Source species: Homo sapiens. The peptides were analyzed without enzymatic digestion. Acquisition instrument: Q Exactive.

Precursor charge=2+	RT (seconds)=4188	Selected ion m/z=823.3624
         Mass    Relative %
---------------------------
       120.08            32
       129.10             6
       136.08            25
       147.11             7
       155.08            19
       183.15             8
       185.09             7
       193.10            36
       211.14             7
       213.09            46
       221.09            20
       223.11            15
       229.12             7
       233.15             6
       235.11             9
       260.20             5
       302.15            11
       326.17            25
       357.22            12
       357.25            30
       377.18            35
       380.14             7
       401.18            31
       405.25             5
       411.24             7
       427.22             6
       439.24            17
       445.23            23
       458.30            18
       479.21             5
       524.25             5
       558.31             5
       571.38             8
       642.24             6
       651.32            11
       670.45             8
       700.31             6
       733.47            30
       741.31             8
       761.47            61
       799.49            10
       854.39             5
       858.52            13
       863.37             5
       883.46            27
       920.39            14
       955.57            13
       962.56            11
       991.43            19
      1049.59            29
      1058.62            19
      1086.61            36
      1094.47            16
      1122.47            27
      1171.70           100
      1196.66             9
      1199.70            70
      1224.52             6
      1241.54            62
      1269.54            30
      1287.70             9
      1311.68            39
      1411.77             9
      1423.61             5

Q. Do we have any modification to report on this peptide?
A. No, nothing to report.

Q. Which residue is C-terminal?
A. Glycine, symbol G.

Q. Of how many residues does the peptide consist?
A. It has 15 residues.

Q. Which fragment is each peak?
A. y2 at 223.11, y4 at 377.18, y5 at 524.25, b3 at 401.18, b6 at 700.31, b7 at 863.37, b8 at 920.39, b9 at 991.43, b10 at 1122.47, b11 at 1269.54, b13 at 1423.61, a10 at 1094.47, a11 at 1241.54, internal FPG at 302.15, immonium F at 120.08, immonium Y at 136.08

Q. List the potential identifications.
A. REDPMAYGAMFPGFG - near certain, 99%

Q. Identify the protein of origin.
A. Ameloblastin (AMBN, Q9NP70), residues 269 to 283.

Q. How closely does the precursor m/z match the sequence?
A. Taking 823.3605 as the calculated m/z, the error equals +2.3 ppm.

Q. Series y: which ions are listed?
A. y2, y4 and y5.

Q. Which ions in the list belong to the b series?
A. b3, b6, b7, b8, b9, b10, b11 and b13.